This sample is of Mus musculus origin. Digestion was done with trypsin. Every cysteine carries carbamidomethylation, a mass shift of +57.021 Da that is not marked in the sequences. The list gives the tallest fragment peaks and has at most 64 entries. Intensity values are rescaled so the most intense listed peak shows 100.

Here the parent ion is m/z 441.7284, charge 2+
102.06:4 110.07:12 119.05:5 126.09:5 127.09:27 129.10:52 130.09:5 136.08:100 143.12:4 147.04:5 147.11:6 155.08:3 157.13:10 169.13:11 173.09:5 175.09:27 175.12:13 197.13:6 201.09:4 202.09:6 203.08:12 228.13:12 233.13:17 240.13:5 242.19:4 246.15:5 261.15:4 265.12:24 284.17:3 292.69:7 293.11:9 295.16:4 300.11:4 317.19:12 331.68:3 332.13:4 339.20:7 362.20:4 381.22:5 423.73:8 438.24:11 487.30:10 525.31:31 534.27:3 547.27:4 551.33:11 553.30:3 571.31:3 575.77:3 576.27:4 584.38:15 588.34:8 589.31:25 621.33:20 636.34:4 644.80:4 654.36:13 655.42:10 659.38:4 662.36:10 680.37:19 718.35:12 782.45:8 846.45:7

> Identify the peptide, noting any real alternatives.
AMELGPHK 99%

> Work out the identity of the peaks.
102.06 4 immonium E
110.07 12 immonium H
119.05 5 ?
126.09 5 ?
127.09 27 ?
129.10 52 y1-H2O
130.09 5 y1-NH3
136.08 100 ?
143.12 4 ?
147.04 5 ?
147.11 6 y1
155.08 3 ?
157.13 10 ?
169.13 11 ?
173.09 5 ?
175.09 27 a2
175.12 13 ?
197.13 6 ?
201.09 4 ?
202.09 6 ?
203.08 12 b2
228.13 12 ?
233.13 17 ?
240.13 5 ?
242.19 4 ?
246.15 5 ?
261.15 4 ?
265.12 24 ?
284.17 3 y2
292.69 7 ?
293.11 9 ?
295.16 4 ?
300.11 4 ?
317.19 12 ?
331.68 3 y6-H2O^2+
332.13 4 b3
339.20 7 ?
362.20 4 ?
381.22 5 y3
423.73 8 ?
438.24 11 y4
487.30 10 ?
525.31 31 ?
534.27 3 ?
547.27 4 ?
551.33 11 y5
553.30 3 ?
571.31 3 ?
575.77 3 ?
576.27 4 ?
584.38 15 ?
588.34 8 ?
589.31 25 ?
621.33 20 ?
636.34 4 ?
644.80 4 ?
654.36 13 ?
655.42 10 ?
659.38 4 ?
662.36 10 y6-H2O
680.37 19 y6
718.35 12 ?
782.45 8 ?
846.45 7 ?

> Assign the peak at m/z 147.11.
The m/z 147.11 peak is y1, meaning the last residue (K), charge 1+.

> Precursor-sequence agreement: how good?
Error -0.8 ppm vs. calculated m/z 441.7287.

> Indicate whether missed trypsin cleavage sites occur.
It has none.